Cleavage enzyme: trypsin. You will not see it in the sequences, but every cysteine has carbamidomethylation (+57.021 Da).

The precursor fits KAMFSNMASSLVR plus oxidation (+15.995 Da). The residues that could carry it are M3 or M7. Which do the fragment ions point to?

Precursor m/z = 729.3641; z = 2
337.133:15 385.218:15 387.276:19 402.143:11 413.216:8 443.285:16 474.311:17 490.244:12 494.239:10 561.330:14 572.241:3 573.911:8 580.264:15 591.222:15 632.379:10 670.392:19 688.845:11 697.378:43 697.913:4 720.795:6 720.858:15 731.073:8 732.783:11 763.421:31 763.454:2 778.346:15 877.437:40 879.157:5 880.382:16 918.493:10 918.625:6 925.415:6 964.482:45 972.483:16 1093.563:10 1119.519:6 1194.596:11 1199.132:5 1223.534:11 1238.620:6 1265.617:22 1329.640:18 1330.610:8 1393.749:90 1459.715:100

The modification is located at M3, i.e. KAM(+15.99)FSNMASSLVR. The observation of b4 at 494.239, y7 at 763.421 and y9 at 964.482 is consistent with M3 and inconsistent with M7.

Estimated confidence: 99%
Peaks accounted for: [(387.28, "y3"), (474.31, "y4"), (494.24, "b4"), (561.33, "y5"), (632.38, "y6"), (697.38, "precursor-CH4SO++"), (720.86, "precursor-NH3++"), (763.42, "y7"), (880.38, "b8-NH3"), (964.48, "y9"), (1093.56, "y10-H2O"), (1265.62, "b12-H2O"), (1329.64, "y12")]